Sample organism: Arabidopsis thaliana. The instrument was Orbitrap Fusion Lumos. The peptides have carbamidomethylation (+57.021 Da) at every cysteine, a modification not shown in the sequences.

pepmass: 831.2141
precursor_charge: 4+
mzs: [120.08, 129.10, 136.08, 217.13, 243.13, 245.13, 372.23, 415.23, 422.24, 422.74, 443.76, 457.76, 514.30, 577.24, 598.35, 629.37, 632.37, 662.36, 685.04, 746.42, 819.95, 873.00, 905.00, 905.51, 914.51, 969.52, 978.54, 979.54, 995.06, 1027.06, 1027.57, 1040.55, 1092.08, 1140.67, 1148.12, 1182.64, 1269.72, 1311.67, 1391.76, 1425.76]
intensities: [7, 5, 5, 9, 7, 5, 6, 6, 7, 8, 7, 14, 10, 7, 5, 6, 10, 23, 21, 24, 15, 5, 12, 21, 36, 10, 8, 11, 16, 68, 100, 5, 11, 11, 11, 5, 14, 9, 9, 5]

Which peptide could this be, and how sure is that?
SKGVFINPAIIEPFGLTLIEAAAHGLPM[Oxidation]VATK
Reliability: very high, 99%

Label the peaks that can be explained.
| m/z | ion |
|---|---|
| 120.08 | imm(F) |
| 129.10 | y1-H2O |
| 217.13 | PF-CO internal |
| 243.13 | IE internal |
| 245.13 | PF internal |
| 372.23 | b4 |
| 415.23 | PFGL internal |
| 422.24 | b8 2+ |
| 422.74 | b8 2+ 13C |
| 457.76 | b9 2+ |
| 514.30 | b10 2+ |
| 598.35 | y6-CH4SO |
| 629.37 | PFGLTL internal |
| 632.37 | b6 |
| 662.36 | y6 |
| 685.04 | y20 3+ |
| 746.42 | b7 |
| 819.95 | y16 2+ |
| 873.00 | y18-CH4SO 2+ |
| 905.00 | y18 2+ |
| 905.51 | y9-CH4SO |
| 914.51 | b9 |
| 969.52 | y9 |
| 978.54 | y19 2+ |
| 995.06 | y20-CH4SO 2+ |
| 1027.06 | y20 2+ |
| 1027.57 | y20 2+ 13C |
| 1040.55 | y10 |
| 1140.67 | b11 |
| 1148.12 | y22 2+ |
| 1182.64 | y12 |
| 1269.72 | b12 |
| 1311.67 | y13 |

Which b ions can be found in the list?
b4, b6, b7, b8, b9, b10, b11 and b12.

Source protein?
Sucrose-phosphate synthase 1 (SPS1, Q94BT0), residues 568 to 599.